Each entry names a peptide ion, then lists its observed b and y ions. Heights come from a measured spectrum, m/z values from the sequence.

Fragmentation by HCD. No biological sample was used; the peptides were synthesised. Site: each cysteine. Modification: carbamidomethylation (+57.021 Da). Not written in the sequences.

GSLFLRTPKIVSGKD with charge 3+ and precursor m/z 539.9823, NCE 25
134.045 31 y1
145.061 14 b2
258.145 15 b3
262.140 13 y2
309.676 7 y6²⁺
319.161 8 y3
405.213 15 b4
406.193 26 y4
422.250 17 y8²⁺
436.753 3 b8²⁺
472.774 4 y9²⁺
500.801 10 b9²⁺
505.262 43 y5
518.297 8 b5
550.825 24 y10²⁺
557.343 48 b10²⁺
606.877 25 b11²⁺
607.367 64 y11²⁺
618.346 29 y6
650.393 21 b12²⁺
674.398 9 b6
678.904 76 b13²⁺
680.901 100 y12²⁺
737.443 27 y13²⁺
742.951 40 b14²⁺
746.441 4 y7
775.446 16 b7
1000.594 12 b9

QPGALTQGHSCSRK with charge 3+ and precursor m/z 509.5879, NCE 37
147.113 3 y1
226.119 6 b2
387.687 21 y6²⁺
390.246 10 y3
416.198 24 y7²⁺
480.227 16 y8²⁺
530.751 65 y9²⁺
550.277 32 y4
587.293 39 y10²⁺
622.812 7 y11²⁺
637.309 100 y5
651.323 30 y12²⁺
774.368 20 y6
831.389 81 y7
959.448 24 y8
1060.495 18 y9

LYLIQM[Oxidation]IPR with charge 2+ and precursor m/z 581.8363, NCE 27
175.119 2 y1
272.172 31 y2
277.155 100 b2
330.679 9 y5²⁺
385.256 8 y3
387.221 10 y6²⁺
390.239 49 b3
443.763 25 y7²⁺
503.323 4 b4
525.294 12 y8²⁺
532.291 20 y4
631.381 2 b5
660.350 77 y5
773.434 64 y6
778.417 4 b6
886.518 71 y7
891.501 2 b7
988.554 1 b8
1049.581 7 y8

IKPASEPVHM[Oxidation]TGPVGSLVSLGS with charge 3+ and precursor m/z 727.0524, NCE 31
106.050 5 y1
163.071 26 y2
242.186 54 b2
249.158 2 b5²⁺
276.155 16 y3
363.187 17 y4
462.256 4 y5
604.311 3 b11²⁺
626.351 10 b6
632.821 19 b12²⁺
681.348 4 b13²⁺
730.882 46 b14²⁺
759.393 39 b15²⁺
802.909 100 b16²⁺
822.472 3 b8
841.925 3 y17²⁺
859.451 67 b17²⁺
885.441 2 y18²⁺
908.985 19 b18²⁺
952.501 26 b19²⁺
1009.043 3 b20²⁺

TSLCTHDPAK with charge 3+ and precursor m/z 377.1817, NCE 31
147.113 39 y1
189.087 17 b2
218.150 16 y2
315.203 100 y3
334.672 3 y6²⁺
414.687 27 y7²⁺
430.230 14 y4
471.229 12 y8²⁺
514.745 11 y9²⁺
567.289 15 y5
668.336 27 y6
828.367 31 y7

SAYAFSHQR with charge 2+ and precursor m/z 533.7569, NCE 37
159.076 24 b2
175.119 27 y1
264.138 9 y4²⁺
303.178 18 y2
322.140 42 b3
337.672 18 y5²⁺
373.191 16 y6²⁺
393.177 7 b4
440.236 24 y3
446.701 1 b8²⁺
454.722 12 y7²⁺
490.241 2 y8²⁺
527.268 72 y4
674.337 100 y5
745.374 100 y6
892.395 2 b8
908.437 39 y7
979.474 2 y8

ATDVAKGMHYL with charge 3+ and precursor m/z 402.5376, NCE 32
132.102 35 y1
173.092 50 b2
288.119 10 b3
295.165 84 y2
374.694 20 y6²⁺
387.187 12 b4
410.213 29 y7²⁺
432.224 57 y3
459.747 23 y8²⁺
517.260 24 y9²⁺
563.265 10 y4
567.784 22 y10²⁺
620.286 71 y5
748.381 68 y6
819.418 100 y7
918.487 17 y8

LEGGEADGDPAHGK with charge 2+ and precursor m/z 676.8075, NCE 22
204.134 17 y2
243.134 35 b2
300.155 8 b3
341.193 17 y3
486.219 18 b5
509.283 84 y5
555.744 100 y12²⁺
557.257 9 b6
620.265 29 y13²⁺
672.284 28 b7
681.331 31 y7
796.358 32 y8
844.332 59 b9
867.396 33 y9
1012.422 9 b11
1110.481 46 y12
1149.481 12 b12

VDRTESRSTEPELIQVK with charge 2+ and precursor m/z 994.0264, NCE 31
147.113 18 y1
246.181 25 y2
371.204 16 b3
374.240 15 y3
487.324 13 y4
600.408 12 y5
601.294 25 b5
694.326 66 b12²⁺
750.868 45 b13²⁺
807.410 36 b14²⁺
826.503 30 y7
871.439 100 b15²⁺
886.979 73 y15²⁺
920.974 23 b16²⁺
944.492 4 y16²⁺

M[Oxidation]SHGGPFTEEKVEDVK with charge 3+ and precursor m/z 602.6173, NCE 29
147.113 35 y1
235.075 4 b2
246.181 100 y2
292.118 1 b6²⁺
359.211 4 y6²⁺
361.208 4 y3
372.134 5 b3
416.176 2 b8²⁺
423.732 3 y7²⁺
429.155 3 b4
480.698 1 b9²⁺
486.177 8 b5
488.253 1 y8²⁺
490.251 7 y4
538.777 3 y9²⁺
589.319 15 y5
609.266 4 b11²⁺
658.801 9 b12²⁺
660.838 3 y11²⁺
689.348 3 y12²⁺
717.414 11 y6
717.859 14 y13²⁺
723.322 7 b13²⁺
730.298 17 b7
780.835 66 b14²⁺
786.389 12 y14²⁺
829.905 4 y15²⁺
830.370 4 b15²⁺
831.345 9 b8
846.457 11 y7
960.388 11 b9
975.499 8 y8
1076.547 5 y9
1089.431 17 b10
1217.526 2 b11

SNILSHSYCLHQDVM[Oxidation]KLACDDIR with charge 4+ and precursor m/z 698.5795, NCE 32
175.119 10 y1
202.082 78 b2
288.203 100 y2
315.166 45 b3
403.230 9 y3
428.250 5 b4
495.755 5 y8²⁺
518.257 9 y4
539.589 3 y13³⁺
569.273 4 y9²⁺
656.809 5 b11²⁺
676.321 7 y11²⁺
678.288 21 y5
713.992 6 y17³⁺
720.838 4 b12²⁺
740.350 5 y12²⁺
749.325 52 y6
759.678 12 y18³⁺
778.352 12 b13²⁺
788.689 15 y19³⁺
808.880 6 y13²⁺
826.384 12 y20³⁺
827.886 4 b14²⁺
835.372 10 b21³⁺
862.409 24 y7
901.403 11 b15²⁺
990.504 5 y8
1062.467 6 b9
1070.485 8 y17²⁺
1175.551 6 b10

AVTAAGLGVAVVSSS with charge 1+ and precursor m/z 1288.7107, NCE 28
343.198 16 b4
414.235 25 b5
471.256 31 b6
584.340 46 b7
641.362 92 b8
705.378 10 y8
740.430 93 b9
811.467 100 b10
910.536 55 b11
1009.604 27 b12
1183.668 11 b14

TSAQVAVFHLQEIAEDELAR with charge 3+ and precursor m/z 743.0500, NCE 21
175.119 3 y1
189.087 28 b2
246.156 4 y2
260.124 8 b3
359.240 3 y3
366.680 1 y6²⁺
388.183 32 b4
402.198 1 y7²⁺
458.740 4 y8²⁺
471.246 2 b9²⁺
487.251 33 b5
523.262 2 y9²⁺
527.788 2 b10²⁺
558.288 8 b6
587.291 2 y10²⁺
591.817 6 b11²⁺
603.310 8 y5
643.833 2 y11²⁺
656.338 17 b12²⁺
657.357 15 b7
712.362 11 y12²⁺
712.880 18 b13²⁺
732.352 16 y6
748.399 7 b14²⁺
785.897 27 y13²⁺
803.389 23 y7
812.920 2 b15²⁺
835.431 25 y14²⁺
870.434 2 b16²⁺
870.949 100 y15²⁺
916.473 9 y8
920.484 58 y16²⁺
934.955 1 b17²⁺
941.484 1 b9
984.513 24 y17²⁺
991.497 1 b18²⁺
1020.031 29 y18²⁺
1027.016 1 b19²⁺
1045.516 5 y9
1054.568 1 b10
1063.547 3 y19²⁺
1173.575 2 y10
1182.627 1 b11
1286.659 1 y11
1311.669 2 b12